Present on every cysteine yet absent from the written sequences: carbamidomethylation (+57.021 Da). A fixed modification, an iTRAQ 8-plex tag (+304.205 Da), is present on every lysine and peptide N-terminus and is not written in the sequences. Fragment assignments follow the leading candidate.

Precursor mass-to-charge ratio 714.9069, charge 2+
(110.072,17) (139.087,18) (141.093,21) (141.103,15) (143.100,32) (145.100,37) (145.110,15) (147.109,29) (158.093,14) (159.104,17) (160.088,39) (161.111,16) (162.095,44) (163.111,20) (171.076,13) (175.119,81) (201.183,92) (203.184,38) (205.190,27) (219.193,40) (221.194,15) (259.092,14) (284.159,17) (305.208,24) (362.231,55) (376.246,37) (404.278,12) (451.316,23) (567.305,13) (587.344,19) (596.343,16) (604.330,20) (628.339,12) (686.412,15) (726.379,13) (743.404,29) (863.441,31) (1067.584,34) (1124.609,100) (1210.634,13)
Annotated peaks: 175.119 [y1 +R], 743.404 [y7], 1067.584 [y11], 362.231 [b1 +G], 587.344 [b4 +PAG], 686.412 [b5 +V], 158.093 [y1-NH3], 726.379 [y7-NH3], 284.159 [P[+15.9949]GL internal]
Peptide call: GPAGVP[+15.9949]GLLGDR (prob. 0.35)

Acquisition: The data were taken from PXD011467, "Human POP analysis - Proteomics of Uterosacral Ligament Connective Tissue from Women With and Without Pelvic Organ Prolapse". The sample was prepared from Homo sapiens. Recorded for this sample: material: uterosacral ligament connective tissue. Enzyme used for proteolysis: trypsin. Mass spectrometer: Q Exactive.